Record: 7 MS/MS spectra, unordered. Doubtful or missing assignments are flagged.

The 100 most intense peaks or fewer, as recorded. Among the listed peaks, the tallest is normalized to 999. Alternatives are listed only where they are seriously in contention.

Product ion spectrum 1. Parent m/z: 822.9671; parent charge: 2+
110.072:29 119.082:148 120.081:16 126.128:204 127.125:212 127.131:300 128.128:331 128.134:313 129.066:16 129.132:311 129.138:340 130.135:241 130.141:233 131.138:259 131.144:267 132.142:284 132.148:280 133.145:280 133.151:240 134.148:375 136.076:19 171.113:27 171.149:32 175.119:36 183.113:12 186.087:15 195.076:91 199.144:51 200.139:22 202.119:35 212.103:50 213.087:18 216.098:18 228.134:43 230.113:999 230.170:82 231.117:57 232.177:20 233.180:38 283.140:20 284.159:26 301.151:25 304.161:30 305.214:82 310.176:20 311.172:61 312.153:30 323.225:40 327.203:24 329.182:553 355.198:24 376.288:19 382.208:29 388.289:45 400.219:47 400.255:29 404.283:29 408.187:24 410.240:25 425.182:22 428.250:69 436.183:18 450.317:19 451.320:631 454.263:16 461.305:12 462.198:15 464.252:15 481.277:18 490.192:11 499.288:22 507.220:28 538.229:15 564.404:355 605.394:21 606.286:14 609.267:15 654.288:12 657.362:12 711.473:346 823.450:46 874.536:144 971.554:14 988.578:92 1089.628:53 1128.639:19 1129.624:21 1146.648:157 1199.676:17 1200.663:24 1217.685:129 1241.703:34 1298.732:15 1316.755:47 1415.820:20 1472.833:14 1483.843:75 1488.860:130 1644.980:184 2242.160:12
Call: TQVVAGTNYFIK[TMTpro]
Reliability: 0.99
Could also be: -
Mods: a TMTpro tag on K12
Neutral mass: 1643.920 Da
Order taken from the database: T1-Q2
What each peak is:
- immonium F, 120.08
- reporter, 126.13
- reporter, 127.13
- reporter, 127.13
- reporter, 128.13
- reporter, 128.13
- AG internal, 129.07
- reporter, 129.13
- reporter, 129.14
- reporter, 130.14
- reporter, 130.14
- reporter, 131.14
- reporter, 131.14
- reporter, 132.14
- reporter, 132.15
- reporter, 133.15
- reporter, 133.15
- reporter, 134.15
- immonium Y, 136.08
- VA internal, 171.11
- VV-CO internal, 171.15
- VV internal, 199.14
- QV-CO internal, 200.14
- a2, 202.12
- b2-H2O, 212.10
- b2-NH3, 213.09
- TN internal, 216.10
- QV internal, 228.13
- b2, 230.11
- b2 isotope, 231.12
- tag ion, 305.21
- b3-H2O, 311.17
- b3-NH3, 312.15
- QVV internal, 327.20
- b3, 329.18
- a4, 400.26
- b4-H2O, 410.24
- NYF internal, 425.18
- b4, 428.25
- GTNY internal, 436.18
- y1, 451.32
- b5-H2O, 481.28
- b5, 499.29
- y2, 564.40
- b7, 657.36
- y3, 711.47
- y4, 874.54
- y5-NH3, 971.55
- y5, 988.58
- y6, 1089.63
- y7-H2O, 1128.64
- y7-NH3, 1129.62
- y7, 1146.65
- y8-H2O, 1199.68
- y8-NH3, 1200.66
- y8, 1217.69
- y9-H2O, 1298.73
- y9, 1316.76
- y10, 1415.82

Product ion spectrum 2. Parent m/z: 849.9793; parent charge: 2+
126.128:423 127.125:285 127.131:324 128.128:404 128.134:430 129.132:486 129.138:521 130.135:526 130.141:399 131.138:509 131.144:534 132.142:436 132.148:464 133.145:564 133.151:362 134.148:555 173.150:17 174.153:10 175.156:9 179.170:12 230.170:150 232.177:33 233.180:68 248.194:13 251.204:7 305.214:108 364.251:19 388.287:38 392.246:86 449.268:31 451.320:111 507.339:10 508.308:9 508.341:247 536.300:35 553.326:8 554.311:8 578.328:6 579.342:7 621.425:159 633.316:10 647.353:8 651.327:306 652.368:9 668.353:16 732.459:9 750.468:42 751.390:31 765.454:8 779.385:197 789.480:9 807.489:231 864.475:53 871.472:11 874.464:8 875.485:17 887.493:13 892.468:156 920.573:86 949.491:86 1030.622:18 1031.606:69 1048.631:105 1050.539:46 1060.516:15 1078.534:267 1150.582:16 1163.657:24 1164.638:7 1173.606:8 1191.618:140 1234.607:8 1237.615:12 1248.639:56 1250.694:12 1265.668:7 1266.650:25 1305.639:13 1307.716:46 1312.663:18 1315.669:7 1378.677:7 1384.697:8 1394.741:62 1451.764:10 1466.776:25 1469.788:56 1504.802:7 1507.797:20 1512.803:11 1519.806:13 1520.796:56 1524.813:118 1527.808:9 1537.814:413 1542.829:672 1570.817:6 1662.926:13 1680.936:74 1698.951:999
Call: [TMTpro]-SGSDQLGELGK[TMTpro]
Reliability: 0.99
Could also be: -
Mods: a TMTpro tag on the N-terminus and a TMTpro tag on K11
Neutral mass: 1697.944 Da
Order taken from the database: none
What each peak is:
- reporter, 126.13
- reporter, 127.13
- reporter, 127.13
- reporter, 128.13
- reporter, 128.13
- reporter, 129.13
- reporter, 129.14
- reporter, 130.14
- reporter, 130.14
- reporter, 131.14
- reporter, 131.14
- reporter, 132.14
- reporter, 132.15
- reporter, 133.15
- reporter, 133.15
- reporter, 134.15
- tag ion, 305.21
- a1, 364.25
- b1, 392.25
- b2, 449.27
- y1, 451.32
- a3, 508.31
- y2, 508.34
- b3, 536.30
- y3, 621.43
- b4-H2O, 633.32
- b4, 651.33
- y4-H2O, 732.46
- y4, 750.47
- a5, 751.39
- b5, 779.39
- y5-H2O, 789.48
- y5, 807.49
- a6, 864.48
- b6-H2O, 874.46
- b6, 892.47
- y6, 920.57
- b7, 949.49
- y7-H2O, 1030.62
- y7-NH3, 1031.61
- y7, 1048.63
- a8, 1050.54
- b8-H2O, 1060.52
- b8, 1078.53
- y8, 1163.66
- b9-H2O, 1173.61
- b9, 1191.62
- b10, 1248.64
- y9, 1250.69
- y10, 1307.72
- p, 1698.95

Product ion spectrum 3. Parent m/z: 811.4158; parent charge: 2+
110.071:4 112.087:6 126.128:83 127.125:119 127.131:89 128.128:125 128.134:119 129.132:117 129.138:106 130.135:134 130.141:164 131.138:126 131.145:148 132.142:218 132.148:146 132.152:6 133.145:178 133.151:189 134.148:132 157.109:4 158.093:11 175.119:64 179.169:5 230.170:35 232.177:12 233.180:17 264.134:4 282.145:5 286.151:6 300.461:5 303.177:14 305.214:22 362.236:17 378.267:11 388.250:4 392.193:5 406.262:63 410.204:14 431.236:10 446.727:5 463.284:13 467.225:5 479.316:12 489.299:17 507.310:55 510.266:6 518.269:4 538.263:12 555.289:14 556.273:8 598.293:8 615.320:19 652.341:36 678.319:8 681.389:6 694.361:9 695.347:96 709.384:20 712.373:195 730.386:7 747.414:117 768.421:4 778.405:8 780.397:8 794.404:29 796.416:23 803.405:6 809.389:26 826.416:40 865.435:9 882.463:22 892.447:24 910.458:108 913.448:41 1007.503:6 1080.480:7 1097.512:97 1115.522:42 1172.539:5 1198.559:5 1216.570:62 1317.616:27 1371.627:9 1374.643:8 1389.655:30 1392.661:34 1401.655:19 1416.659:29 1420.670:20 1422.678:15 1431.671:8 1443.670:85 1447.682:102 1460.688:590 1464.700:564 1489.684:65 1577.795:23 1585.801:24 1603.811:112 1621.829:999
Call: [TMTpro]-TTW[Oxidation]SNPPSQGAR
Reliability: 0.90
Could also be: -
Mods: a TMTpro tag on the N-terminus and oxidation on W3
Neutral mass: 1620.817 Da
Order taken from the database: G10-A11
What each peak is:
- immonium R-NH3, 112.09
- reporter, 126.13
- reporter, 127.13
- reporter, 127.13
- reporter, 128.13
- reporter, 128.13
- reporter, 129.13
- reporter, 129.14
- reporter, 130.14
- reporter, 130.14
- reporter, 131.14
- reporter, 131.15
- reporter, 132.14
- reporter, 132.15
- reporter, 132.15
- reporter, 133.15
- reporter, 133.15
- reporter, 134.15
- y1-H2O, 157.11
- y1-NH3, 158.09
- y1, 175.12
- PPS-H2O internal, 264.13
- PPS internal, 282.15
- y3-NH3, 286.15
- y3, 303.18
- tag ion, 305.21
- a1, 378.27
- b1, 406.26
- PPSQ internal, 410.20
- y4, 431.24
- PPSQG internal, 467.23
- a2, 479.32
- b2-H2O, 489.30
- b2, 507.31
- y5, 518.27
- PPSQGA internal, 538.26
- y6-NH3, 598.29
- y6, 615.32
- a3, 681.39
- y7-H2O, 694.36
- y7-NH3, 695.35
- b3, 709.38
- y7, 712.37
- a4, 768.42
- b4-H2O, 778.41
- b4, 796.42
- y8-NH3, 809.39
- y8, 826.42
- a5, 882.46
- b5-H2O, 892.45
- b5, 910.46
- y9, 913.45
- b6, 1007.50
- y10-H2O, 1097.51
- y10, 1115.52
- y11-H2O, 1198.56
- y11, 1216.57
- p, 1621.83

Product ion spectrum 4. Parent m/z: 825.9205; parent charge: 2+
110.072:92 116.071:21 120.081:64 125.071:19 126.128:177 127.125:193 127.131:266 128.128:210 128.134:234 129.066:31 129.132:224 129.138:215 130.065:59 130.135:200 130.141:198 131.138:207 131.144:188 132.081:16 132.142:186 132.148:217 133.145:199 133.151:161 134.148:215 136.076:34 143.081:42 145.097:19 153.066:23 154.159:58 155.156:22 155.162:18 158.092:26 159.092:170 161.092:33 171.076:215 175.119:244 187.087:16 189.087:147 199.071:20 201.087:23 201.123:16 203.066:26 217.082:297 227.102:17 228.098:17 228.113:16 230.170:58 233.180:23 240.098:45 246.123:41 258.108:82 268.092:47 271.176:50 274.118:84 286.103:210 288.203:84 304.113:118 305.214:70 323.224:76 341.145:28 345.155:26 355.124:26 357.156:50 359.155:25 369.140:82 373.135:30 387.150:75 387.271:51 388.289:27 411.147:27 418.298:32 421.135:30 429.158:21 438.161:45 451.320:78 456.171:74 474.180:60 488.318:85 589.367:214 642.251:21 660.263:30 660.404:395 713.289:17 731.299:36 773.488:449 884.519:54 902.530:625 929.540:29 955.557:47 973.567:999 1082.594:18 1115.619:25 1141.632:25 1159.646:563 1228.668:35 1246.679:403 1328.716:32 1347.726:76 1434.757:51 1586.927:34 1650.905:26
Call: TDSTSWAELATTVIR
Reliability: 0.99
Could also be: -
Mods: none
Neutral mass: 1649.826 Da
Order taken from the database: T1-D2
What each peak is:
- reporter, 126.13
- reporter, 127.13
- reporter, 127.13
- reporter, 128.13
- reporter, 128.13
- reporter, 129.13
- reporter, 129.14
- reporter, 130.14
- reporter, 130.14
- reporter, 131.14
- reporter, 131.14
- reporter, 132.14
- reporter, 132.15
- reporter, 133.15
- reporter, 133.15
- reporter, 134.15
- y1-NH3, 158.09
- immonium W, 159.09
- y1, 175.12
- a2, 189.09
- b2-H2O, 199.07
- AE internal, 201.09
- TV internal, 201.12
- DS internal, 203.07
- b2, 217.08
- SW-CO internal, 246.12
- y2-NH3, 271.18
- SW internal, 274.12
- b3-H2O, 286.10
- y2, 288.20
- b3, 304.11
- SWA internal, 345.16
- b4-H2O, 387.15
- y3, 387.27
- b5-H2O, 474.18
- y4, 488.32
- y5, 589.37
- b6-H2O, 660.26
- y6, 660.40
- b7-H2O, 731.30
- y7, 773.49
- y8-H2O, 884.52
- y8, 902.53
- y9-H2O, 955.56
- y9, 973.57
- y10-H2O, 1141.63
- y10, 1159.65
- y11-H2O, 1228.67
- y11, 1246.68
- y12, 1347.73
- y13, 1434.76

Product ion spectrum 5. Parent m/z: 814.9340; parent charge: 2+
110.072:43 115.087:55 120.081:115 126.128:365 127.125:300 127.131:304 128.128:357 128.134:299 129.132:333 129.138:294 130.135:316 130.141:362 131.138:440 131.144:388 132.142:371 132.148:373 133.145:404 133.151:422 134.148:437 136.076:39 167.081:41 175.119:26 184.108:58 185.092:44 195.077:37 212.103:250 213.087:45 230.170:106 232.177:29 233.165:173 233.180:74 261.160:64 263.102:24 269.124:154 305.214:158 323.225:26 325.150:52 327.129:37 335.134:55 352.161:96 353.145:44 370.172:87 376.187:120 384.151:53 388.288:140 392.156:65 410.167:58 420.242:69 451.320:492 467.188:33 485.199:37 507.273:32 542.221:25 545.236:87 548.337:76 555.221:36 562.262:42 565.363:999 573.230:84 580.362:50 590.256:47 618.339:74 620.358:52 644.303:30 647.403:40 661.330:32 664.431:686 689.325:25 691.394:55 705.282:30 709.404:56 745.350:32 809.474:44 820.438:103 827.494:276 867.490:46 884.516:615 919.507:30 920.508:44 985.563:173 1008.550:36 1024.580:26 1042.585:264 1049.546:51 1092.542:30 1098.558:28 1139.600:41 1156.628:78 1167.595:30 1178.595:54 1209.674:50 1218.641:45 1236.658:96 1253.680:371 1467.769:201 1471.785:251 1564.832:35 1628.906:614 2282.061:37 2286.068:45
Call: LFDPNGTGYVNK[TMTpro]
Reliability: 0.99
Could also be: -
Mods: a TMTpro tag on K12
Neutral mass: 1627.853 Da
Order taken from the database: L1-F2
What each peak is:
- immonium F, 120.08
- reporter, 126.13
- reporter, 127.13
- reporter, 127.13
- reporter, 128.13
- reporter, 128.13
- reporter, 129.13
- reporter, 129.14
- reporter, 130.14
- reporter, 130.14
- reporter, 131.14
- reporter, 131.14
- reporter, 132.14
- reporter, 132.15
- reporter, 133.15
- reporter, 133.15
- reporter, 134.15
- immonium Y, 136.08
- PN-CO internal, 184.11
- DP-CO internal, 185.09
- PN internal, 212.10
- DP internal, 213.09
- a2, 233.17
- b2, 261.16
- FD internal, 263.10
- PNG internal, 269.12
- tag ion, 305.21
- DPN internal, 327.13
- PNGT internal, 370.17
- b3, 376.19
- DPNG internal, 384.15
- y1, 451.32
- y2-NH3, 548.34
- y2, 565.36
- PNGTGY internal, 590.26
- y9-H2O++, 618.34
- b6, 644.30
- y3-NH3, 647.40
- y3, 664.43
- b7, 745.35
- y4, 827.49
- y5-NH3, 867.49
- y5, 884.52
- y6, 985.56
- y7-H2O, 1024.58
- y7, 1042.59
- y8-NH3, 1139.60
- y8, 1156.63
- y9-NH3, 1236.66
- y9, 1253.68

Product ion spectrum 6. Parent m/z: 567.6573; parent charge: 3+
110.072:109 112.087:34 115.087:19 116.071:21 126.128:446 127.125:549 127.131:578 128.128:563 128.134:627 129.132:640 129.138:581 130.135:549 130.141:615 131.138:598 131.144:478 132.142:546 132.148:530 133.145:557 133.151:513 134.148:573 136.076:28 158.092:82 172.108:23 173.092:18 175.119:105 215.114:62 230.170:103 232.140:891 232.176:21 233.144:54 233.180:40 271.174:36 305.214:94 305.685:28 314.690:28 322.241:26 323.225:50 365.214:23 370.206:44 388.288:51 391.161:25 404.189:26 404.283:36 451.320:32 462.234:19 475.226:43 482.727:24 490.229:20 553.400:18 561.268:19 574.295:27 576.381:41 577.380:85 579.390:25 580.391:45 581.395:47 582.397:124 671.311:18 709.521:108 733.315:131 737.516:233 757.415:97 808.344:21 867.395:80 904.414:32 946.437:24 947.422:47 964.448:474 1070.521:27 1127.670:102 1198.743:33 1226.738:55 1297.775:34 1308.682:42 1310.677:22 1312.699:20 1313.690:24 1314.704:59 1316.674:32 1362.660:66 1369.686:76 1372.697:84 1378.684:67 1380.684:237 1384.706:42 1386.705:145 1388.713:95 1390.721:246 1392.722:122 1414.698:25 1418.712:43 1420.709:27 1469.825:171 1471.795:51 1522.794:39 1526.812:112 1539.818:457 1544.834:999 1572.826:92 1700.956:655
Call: no confident match
Neutral mass: 1699.950 Da

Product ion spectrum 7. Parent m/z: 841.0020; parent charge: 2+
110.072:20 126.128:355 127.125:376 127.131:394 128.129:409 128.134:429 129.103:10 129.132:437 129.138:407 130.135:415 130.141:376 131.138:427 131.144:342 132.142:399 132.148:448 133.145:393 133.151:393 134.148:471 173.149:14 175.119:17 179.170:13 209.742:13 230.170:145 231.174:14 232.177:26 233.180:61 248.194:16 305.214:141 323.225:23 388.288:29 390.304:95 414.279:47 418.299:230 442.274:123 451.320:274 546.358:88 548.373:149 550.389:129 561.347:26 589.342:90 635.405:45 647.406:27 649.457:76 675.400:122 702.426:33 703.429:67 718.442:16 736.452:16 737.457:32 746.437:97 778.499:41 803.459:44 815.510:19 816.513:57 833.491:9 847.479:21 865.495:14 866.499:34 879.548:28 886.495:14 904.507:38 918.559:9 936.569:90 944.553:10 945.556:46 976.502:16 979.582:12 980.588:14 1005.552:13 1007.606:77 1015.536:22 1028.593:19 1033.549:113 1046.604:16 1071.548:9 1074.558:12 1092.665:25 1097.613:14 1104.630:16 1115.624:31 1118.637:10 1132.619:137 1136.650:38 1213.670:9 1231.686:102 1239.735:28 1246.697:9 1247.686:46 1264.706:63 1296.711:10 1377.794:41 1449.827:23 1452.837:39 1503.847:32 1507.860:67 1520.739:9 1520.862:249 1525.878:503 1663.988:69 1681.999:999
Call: [TMTpro]-HFLIETSPK[TMTpro] via the M+1 peak
Reliability: 0.99
Could also be: -
Mods: a TMTpro tag on the N-terminus and a TMTpro tag on K9
Neutral mass: 1679.989 Da (M+1 peak)
Order taken from the database: none
What each peak is:
- immonium H, 110.07
- reporter, 126.13
- reporter, 127.13
- reporter, 127.13
- reporter, 128.13
- reporter, 128.13
- reporter, 129.13
- reporter, 129.14
- reporter, 130.14
- reporter, 130.14
- reporter, 131.14
- reporter, 131.14
- reporter, 132.14
- reporter, 132.15
- reporter, 133.15
- reporter, 133.15
- reporter, 134.15
- tag ion, 305.21
- a1, 414.28
- b1, 442.27
- y1, 451.32
- y2, 548.37
- a2, 561.35
- b2, 589.34
- y3, 635.41
- b3, 702.43
- b3 isotope, 703.43
- y4-H2O, 718.44
- y4, 736.45
- y4 isotope, 737.46
- b4, 815.51
- b4 isotope, 816.51
- y5-H2O, 847.48
- y5, 865.50
- y5 isotope, 866.50
- b5, 944.55
- b5 isotope, 945.56

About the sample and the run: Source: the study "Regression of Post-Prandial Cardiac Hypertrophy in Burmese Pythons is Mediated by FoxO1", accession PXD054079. The sample originates from Python bivittatus. The proteins underwent trypsin digestion. Run on Q Exactive HF-X. Charge deconvolution was applied to those fragments whose charge was readable.